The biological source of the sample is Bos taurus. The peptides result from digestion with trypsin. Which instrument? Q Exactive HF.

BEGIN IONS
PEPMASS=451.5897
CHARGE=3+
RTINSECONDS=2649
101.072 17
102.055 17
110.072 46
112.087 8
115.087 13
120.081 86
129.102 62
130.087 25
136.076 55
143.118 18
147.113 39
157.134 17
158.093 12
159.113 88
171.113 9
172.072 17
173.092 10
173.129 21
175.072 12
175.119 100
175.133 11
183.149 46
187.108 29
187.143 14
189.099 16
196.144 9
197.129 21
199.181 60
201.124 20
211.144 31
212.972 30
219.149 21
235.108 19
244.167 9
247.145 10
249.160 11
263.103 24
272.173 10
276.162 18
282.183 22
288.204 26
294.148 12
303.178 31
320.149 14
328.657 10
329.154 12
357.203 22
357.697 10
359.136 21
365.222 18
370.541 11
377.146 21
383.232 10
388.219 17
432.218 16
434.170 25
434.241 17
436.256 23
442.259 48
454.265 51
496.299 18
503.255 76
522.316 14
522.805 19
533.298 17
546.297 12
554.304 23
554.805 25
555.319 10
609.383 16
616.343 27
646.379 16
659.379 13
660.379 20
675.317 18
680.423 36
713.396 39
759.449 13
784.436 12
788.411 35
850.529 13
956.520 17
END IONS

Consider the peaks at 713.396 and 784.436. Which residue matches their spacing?
Spacing 71.040 -> alanine (A), residue mass 71.037.

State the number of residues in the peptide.
13 residues.

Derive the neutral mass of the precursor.
1351.747 Da. Working: subtract the proton mass 1.00728 from the m/z, then multiply by 3.

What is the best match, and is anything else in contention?
SVPLATAPLAEQR
Match confidence: high
Runners-up: none

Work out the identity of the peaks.
immonium Q 101.07, immonium E 102.06, immonium R-NH3 112.09, y1-NH3+ 158.09, a2+ 159.11, y1+ 175.12, b2+ 187.11, int PLA 282.18, y2+ 303.18, y6++ 357.20, int PLAT 383.23, y3+ 432.22, y8-H2O++ 434.24, int PLATA 454.27, y4+ 503.26, y5+ 616.34, y6+ 713.40, y7+ 784.44, y9+ 956.52